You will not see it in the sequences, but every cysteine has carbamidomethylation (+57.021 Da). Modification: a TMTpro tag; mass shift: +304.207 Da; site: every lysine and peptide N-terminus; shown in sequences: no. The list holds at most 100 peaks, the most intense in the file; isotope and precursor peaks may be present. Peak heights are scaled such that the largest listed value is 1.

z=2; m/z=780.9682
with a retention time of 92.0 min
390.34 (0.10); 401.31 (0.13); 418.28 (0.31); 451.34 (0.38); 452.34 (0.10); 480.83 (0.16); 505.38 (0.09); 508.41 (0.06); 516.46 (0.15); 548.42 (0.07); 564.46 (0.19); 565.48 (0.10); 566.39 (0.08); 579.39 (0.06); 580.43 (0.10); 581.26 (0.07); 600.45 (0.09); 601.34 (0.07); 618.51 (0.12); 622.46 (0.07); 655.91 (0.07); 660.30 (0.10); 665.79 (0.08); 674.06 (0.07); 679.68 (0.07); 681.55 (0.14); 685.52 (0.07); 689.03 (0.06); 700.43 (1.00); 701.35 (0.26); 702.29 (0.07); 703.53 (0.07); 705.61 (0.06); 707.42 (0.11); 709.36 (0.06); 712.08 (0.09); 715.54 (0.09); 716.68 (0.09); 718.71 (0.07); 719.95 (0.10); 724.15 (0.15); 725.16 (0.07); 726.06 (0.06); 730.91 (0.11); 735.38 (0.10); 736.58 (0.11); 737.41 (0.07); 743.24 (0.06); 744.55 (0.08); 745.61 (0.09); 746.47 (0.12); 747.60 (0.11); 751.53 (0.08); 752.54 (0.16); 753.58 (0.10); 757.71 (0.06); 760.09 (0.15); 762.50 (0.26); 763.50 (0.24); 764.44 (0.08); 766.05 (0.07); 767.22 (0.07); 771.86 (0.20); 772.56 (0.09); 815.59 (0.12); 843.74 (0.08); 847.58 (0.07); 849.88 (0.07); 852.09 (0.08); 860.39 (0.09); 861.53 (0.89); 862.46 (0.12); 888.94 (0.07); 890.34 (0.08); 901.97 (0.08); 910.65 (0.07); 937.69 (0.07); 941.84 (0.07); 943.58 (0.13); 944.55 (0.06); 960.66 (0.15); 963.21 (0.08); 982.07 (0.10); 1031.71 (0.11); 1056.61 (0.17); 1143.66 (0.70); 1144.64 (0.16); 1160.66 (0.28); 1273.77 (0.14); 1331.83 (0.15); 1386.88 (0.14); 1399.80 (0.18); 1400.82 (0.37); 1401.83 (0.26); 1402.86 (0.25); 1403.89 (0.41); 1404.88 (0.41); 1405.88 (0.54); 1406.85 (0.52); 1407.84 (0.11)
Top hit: LSLQDVAELIR
How sure: 0.99
PTMs: only the fixed ones
Monoisotopic mass: 1559.9207 Da
Precursor error: +0.7 ppm
Intensity explained: 36%
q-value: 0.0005
Precursor neutral mass: 1559.922 Da
Ions assigned: 390.34 [a1] | 401.31 [y3] | 418.28 [b1] | 505.38 [b2] | 600.45 [b3-H2O] | 618.51 [b3] | 700.43 [y6] | 701.35 [y6 M+1] | 746.47 [b4] | 771.86 [p-H2O++] | 815.59 [y7] | 861.53 [b5] | 862.46 [b5 M+1] | 943.58 [y8 or b6-NH3] | 960.66 [b6] | 1031.71 [b7] | 1056.61 [y9] | 1143.66 [y10] | 1144.64 [y10 M+1] | 1160.66 [b8] | 1273.77 [b9] | 1386.88 [b10]

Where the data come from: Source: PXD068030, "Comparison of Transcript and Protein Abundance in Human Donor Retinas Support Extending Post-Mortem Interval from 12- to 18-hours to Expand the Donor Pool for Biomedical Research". Origin (species): Homo sapiens. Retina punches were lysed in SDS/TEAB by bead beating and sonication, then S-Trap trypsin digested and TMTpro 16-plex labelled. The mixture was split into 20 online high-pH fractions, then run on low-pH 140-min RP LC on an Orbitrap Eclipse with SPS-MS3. Sample details: material: retina (macular punch inferior to fovea); mixed in multiplex: post-mortem interval 12 h and 18 h, 7 donors; fraction: high pH fraction 30% acetonitrile. Protein cleavage by trypsin. Precursors were fragmented using CID; instrument: Orbitrap Eclipse. MS2 resolution: low (0.5 m/z tolerance).